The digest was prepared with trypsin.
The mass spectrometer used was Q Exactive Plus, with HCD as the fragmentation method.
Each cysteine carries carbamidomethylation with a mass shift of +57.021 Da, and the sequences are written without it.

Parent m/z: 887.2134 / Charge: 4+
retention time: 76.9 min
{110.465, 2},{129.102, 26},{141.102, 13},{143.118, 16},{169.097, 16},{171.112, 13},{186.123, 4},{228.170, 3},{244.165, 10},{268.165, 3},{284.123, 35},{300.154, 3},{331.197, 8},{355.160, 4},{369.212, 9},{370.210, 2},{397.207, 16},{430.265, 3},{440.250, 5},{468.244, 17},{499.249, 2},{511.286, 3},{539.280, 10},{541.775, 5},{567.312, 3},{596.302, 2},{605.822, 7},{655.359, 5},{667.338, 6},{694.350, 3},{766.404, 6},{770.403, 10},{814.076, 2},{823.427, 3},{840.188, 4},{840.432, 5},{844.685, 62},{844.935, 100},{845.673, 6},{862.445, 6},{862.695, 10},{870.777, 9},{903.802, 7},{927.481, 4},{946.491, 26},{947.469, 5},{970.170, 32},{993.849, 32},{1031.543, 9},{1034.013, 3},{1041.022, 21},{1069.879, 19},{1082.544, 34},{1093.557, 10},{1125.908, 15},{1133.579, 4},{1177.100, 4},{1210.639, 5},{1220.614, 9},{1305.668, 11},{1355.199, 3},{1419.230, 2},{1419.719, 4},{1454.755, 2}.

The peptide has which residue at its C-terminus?
The residue is lysine (K).

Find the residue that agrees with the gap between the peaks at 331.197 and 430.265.
It works out to 99.068, which fits valine (V) (residue mass 99.068).

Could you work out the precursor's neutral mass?
Neutral mass: 3544.824 Da; formula: (m/z − 1.00728) × 4.

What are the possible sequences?
VAPADLAAGAVGLSSGKPETVDTEVKPSQNPEVSPK
Conf.: 99%
Not ruled out: n/a

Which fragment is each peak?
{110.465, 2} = unknown,{129.102, 26} = y1-H2O,{141.102, 13} = int(AP-CO),{143.118, 16} = a2,{169.097, 16} = int(AP),{171.112, 13} = b2,{186.123, 4} = int(GK),{228.170, 3} = int(VK),{244.165, 10} = y2,{268.165, 3} = b3,{284.123, 35} = int(PAD),{300.154, 3} = int(ADL),{331.197, 8} = y3,{355.160, 4} = int(APAD),{369.212, 9} = unknown,{370.210, 2} = int(SGKP),{397.207, 16} = int(PADL),{430.265, 3} = y4,{440.250, 5} = unknown,{468.244, 17} = int(PADLA),{499.249, 2} = unknown,{511.286, 3} = unknown,{539.280, 10} = int(PADLAA),{541.775, 5} = y10++,{567.312, 3} = b6,{596.302, 2} = unknown,{605.822, 7} = y11++,{655.359, 5} = y12++,{667.338, 6} = unknown,{694.350, 3} = y19+++,{766.404, 6} = b9,{770.403, 10} = y7,{814.076, 2} = y23+++,{823.427, 3} = unknown,{840.188, 4} = unknown,{840.432, 5} = unknown,{844.685, 62} = y34++++,{844.935, 100} = y34++++ 13C,{845.673, 6} = unknown,{862.445, 6} = y35++++,{862.695, 10} = y35++++ 13C,{870.777, 9} = y25+++,{903.802, 7} = y26+++,{927.481, 4} = y27+++,{946.491, 26} = unknown,{947.469, 5} = unknown,{970.170, 32} = y29+++,{993.849, 32} = y30+++,{1031.543, 9} = y31+++,{1034.013, 3} = unknown,{1041.022, 21} = y19++,{1069.879, 19} = y32+++,{1082.544, 34} = y10,{1093.557, 10} = y33+++,{1125.908, 15} = y34+++,{1133.579, 4} = y21++,{1177.100, 4} = y22++,{1210.639, 5} = y11,{1220.614, 9} = y23++,{1305.668, 11} = y25++,{1355.199, 3} = y26++,{1419.230, 2} = y28++,{1419.719, 4} = y28++ 13C,{1454.755, 2} = y29++.